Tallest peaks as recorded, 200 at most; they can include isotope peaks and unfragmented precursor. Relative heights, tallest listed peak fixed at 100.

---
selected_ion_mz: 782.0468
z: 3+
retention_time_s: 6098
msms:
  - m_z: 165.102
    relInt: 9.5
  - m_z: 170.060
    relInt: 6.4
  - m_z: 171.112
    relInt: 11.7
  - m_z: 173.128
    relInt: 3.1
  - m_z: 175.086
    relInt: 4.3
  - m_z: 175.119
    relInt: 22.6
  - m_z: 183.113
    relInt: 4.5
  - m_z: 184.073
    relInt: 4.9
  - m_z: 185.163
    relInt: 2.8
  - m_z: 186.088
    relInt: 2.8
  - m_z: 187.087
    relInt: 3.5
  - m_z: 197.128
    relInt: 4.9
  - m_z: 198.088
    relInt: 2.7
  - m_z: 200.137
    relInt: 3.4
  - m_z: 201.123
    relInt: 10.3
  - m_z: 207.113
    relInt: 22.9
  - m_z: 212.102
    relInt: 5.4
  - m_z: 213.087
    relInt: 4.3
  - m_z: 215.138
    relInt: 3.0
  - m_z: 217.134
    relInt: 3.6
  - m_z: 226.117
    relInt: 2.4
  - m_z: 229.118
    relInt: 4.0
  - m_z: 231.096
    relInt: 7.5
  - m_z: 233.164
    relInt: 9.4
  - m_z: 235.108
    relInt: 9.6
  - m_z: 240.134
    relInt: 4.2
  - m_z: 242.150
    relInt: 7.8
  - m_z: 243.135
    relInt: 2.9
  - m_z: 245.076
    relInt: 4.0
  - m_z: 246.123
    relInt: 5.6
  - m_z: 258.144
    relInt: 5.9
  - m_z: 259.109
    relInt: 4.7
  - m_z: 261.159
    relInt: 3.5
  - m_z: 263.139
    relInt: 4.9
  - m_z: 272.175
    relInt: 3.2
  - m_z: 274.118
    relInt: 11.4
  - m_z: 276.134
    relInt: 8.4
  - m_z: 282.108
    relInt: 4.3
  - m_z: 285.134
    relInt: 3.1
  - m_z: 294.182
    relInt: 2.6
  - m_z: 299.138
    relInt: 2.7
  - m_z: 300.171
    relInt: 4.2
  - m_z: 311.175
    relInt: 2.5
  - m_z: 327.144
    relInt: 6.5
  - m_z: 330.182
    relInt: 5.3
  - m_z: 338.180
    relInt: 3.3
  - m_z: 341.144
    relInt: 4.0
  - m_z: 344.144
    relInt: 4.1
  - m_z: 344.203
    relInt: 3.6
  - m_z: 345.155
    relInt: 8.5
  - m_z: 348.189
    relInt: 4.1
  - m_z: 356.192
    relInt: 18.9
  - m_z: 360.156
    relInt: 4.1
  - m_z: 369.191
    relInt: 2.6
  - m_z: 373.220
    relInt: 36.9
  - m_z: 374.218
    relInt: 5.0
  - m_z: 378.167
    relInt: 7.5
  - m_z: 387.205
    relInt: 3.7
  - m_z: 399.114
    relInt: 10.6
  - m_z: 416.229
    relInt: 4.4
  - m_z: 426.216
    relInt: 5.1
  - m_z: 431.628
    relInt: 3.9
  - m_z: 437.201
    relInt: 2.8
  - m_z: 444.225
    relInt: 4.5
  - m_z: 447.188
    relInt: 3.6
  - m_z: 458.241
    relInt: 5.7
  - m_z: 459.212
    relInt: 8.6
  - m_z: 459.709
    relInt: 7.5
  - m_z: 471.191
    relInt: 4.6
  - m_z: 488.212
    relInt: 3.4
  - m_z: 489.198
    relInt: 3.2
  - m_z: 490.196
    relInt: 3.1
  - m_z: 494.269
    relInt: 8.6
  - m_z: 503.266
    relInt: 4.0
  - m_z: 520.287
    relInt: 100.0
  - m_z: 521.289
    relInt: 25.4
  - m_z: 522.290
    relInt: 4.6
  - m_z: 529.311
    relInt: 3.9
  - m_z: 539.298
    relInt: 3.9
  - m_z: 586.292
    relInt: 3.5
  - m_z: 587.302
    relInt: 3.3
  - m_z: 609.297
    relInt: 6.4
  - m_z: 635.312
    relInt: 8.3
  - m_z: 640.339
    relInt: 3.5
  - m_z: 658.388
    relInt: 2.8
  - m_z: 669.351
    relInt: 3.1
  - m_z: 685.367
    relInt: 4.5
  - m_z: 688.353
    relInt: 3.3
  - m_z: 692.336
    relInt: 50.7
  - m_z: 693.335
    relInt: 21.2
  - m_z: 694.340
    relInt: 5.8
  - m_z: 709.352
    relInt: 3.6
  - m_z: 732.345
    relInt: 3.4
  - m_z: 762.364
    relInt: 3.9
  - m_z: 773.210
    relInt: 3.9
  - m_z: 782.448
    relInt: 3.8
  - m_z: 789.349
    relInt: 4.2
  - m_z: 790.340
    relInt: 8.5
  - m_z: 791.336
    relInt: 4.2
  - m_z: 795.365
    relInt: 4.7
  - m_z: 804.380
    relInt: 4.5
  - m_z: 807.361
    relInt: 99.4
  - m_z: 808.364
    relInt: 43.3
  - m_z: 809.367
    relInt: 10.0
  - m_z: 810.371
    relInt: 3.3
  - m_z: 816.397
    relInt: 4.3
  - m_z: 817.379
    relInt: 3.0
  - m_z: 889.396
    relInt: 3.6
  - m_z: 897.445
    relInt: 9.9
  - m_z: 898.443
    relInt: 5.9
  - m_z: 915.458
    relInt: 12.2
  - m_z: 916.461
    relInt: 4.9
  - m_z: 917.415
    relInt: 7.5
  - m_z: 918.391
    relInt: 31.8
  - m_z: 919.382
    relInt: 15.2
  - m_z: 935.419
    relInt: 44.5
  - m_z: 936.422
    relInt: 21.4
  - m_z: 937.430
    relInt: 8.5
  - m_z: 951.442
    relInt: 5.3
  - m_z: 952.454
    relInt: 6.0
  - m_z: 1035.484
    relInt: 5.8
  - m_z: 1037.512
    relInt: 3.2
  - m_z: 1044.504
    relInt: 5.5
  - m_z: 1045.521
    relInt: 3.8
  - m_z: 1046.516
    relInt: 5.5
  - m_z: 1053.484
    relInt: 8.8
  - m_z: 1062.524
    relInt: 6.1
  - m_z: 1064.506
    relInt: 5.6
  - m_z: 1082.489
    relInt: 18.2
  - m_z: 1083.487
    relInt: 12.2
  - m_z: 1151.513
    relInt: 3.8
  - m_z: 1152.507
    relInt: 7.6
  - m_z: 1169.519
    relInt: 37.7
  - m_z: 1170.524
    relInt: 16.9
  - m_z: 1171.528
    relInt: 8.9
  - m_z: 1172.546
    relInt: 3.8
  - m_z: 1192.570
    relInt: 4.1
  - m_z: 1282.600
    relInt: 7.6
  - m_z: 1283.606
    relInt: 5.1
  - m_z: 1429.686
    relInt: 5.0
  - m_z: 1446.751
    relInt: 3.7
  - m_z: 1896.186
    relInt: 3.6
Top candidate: VASWLQTEFLSFQDGDFPTR (99%)
Modifications: none | Share of listed intensity explained: 76% | Backbone bonds with an ion: 15 of 19 | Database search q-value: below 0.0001 | Measured neutral mass: 2343.119 Da | Residues whose order the peaks leave open: V1-A2, L5-Q6, T7-E8, P18-T19
Peak annotations: 171.112 -> b2; 173.128 -> int. LS-CO; 175.119 -> y1; 183.113 -> int. LS-H2O; 201.123 -> int. LS; 207.113 -> int. SF-CO; 213.087 -> int. TE-H2O; 231.096 -> int. TE; 233.164 -> int. FL-CO; 235.108 -> int. SF; 240.134 -> b3-H2O; 242.150 -> int. LQ; 246.123 -> int. SW-CO; 258.144 -> b3; 261.159 -> int. FL; 272.175 -> int. WL-CO; 274.118 -> int. SW; 276.134 -> int. FQ; 300.171 -> int. WL; 327.144 -> int. ASW-H2O; 330.182 -> int. FLS-H2O; 345.155 -> int. ASW; 348.189 -> int. FLS; 356.192 -> y3-NH3; 360.156 -> int. DFP; 369.191 -> int. SWL-H2O; 373.220 -> y3; 378.167 -> int. TEF; 387.205 -> int. SWL; 416.229 -> a4; 426.216 -> b4-H2O; 444.225 -> b4; 458.241 -> int. ASWL; 459.212 -> y8-H2O++; 503.266 -> y4-NH3; 520.287 -> y4; 521.289 -> y4 isotope; 522.290 -> y4 2nd isotope; 539.298 -> b5-H2O; 635.312 -> y5; 685.367 -> b6; 692.336 -> y6; 693.335 -> y6 isotope; 694.340 -> y6 2nd isotope; 789.349 -> y7-H2O; 790.340 -> y7-NH3; 791.336 -> y7-NH3 isotope; 807.361 -> y7; 808.364 -> y7 isotope; 809.367 -> y7 2nd isotope; 810.371 -> y7 3rd isotope; 897.445 -> b8-H2O; 898.443 -> b8-H2O isotope; 915.458 -> b8; 916.461 -> b8 isotope; 917.415 -> y8-H2O; 918.391 -> y8-NH3; 935.419 -> y8; 936.422 -> y8 isotope; 937.430 -> y8 2nd isotope; 1035.484 -> y17-NH3++; 1044.504 -> b9-H2O; 1062.524 -> b9; 1082.489 -> y9; 1083.487 -> y9 isotope; 1151.513 -> y10-H2O; 1152.507 -> y10-NH3; 1169.519 -> y10; 1170.524 -> y10 isotope; 1171.528 -> y10 2nd isotope; 1282.600 -> y11; 1283.606 -> y11 isotope; 1429.686 -> y12

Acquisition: Taxon: Ovis aries. Conditions of this sample: strain: hair sheep. The sample was digested using trypsin. Instrument for these spectra: Q Exactive Plus.